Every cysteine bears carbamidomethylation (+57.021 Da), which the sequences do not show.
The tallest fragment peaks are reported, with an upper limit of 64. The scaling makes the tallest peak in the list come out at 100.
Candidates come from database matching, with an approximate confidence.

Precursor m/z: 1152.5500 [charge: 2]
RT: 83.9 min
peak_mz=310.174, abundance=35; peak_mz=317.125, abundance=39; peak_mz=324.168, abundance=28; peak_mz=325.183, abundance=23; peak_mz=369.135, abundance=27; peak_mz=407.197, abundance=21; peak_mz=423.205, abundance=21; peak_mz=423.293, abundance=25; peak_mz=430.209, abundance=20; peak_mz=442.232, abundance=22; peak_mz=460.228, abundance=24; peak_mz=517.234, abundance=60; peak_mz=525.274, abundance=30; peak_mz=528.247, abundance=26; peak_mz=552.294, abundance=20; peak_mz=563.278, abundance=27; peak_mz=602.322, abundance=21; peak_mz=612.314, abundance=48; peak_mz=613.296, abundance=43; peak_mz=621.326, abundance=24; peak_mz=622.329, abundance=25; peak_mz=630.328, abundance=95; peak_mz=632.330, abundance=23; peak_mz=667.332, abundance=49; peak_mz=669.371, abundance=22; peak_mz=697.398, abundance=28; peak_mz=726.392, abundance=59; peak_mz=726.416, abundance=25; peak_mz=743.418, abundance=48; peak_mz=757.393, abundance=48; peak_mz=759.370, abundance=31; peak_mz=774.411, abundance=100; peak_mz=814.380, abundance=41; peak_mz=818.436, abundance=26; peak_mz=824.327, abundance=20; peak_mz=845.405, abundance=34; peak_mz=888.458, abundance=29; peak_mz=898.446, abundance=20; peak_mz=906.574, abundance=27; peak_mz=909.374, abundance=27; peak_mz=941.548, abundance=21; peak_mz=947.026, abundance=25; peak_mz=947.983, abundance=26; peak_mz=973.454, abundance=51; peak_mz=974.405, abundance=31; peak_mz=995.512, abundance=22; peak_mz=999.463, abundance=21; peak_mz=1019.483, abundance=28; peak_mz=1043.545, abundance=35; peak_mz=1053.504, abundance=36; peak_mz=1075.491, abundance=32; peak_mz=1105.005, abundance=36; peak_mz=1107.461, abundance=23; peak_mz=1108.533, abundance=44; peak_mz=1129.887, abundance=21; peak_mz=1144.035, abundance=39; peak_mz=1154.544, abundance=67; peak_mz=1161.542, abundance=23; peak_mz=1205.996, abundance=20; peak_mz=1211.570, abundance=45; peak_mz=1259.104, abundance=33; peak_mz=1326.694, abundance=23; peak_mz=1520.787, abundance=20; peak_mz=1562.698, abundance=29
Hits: {"TVANMLIDDTSSEIFDELYK": "probable, 90%"}
Modifications: none | Elemental formula: C101H158N22O37S | Error: -1.1 ppm | Share of listed intensity explained: 32% | Bond coverage: 9 of 19 | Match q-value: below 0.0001 | Protein: Tumor necrosis factor alpha-induced protein 8-like protein 3 (TNFAIP8L3, Q5GJ75) | Taxon: Homo sapiens | Precursor neutral mass: 2303.085 Da | Order not fixed by the main ion series: T1-M5, T10-S11, S12-I14, E17-L18, Y19-K20
Peak labels: 310.174 y2, 552.294 y4, 667.332 y5, 814.380 y6, 517.234 b5, 630.328 b6, 743.418 b7, 973.454 b9, 1161.542 b11, 612.314 b6-H2O, 613.296 b6-NH3, 726.392 b7-NH3, 1144.035 p-NH3(2+), 317.125 internal ANM, 430.209 internal ANML

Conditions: organism=Homo sapiens. The sample: material: esophagogastric junction tissue. For digestion, trypsin was used. Spectrometer: autoflex.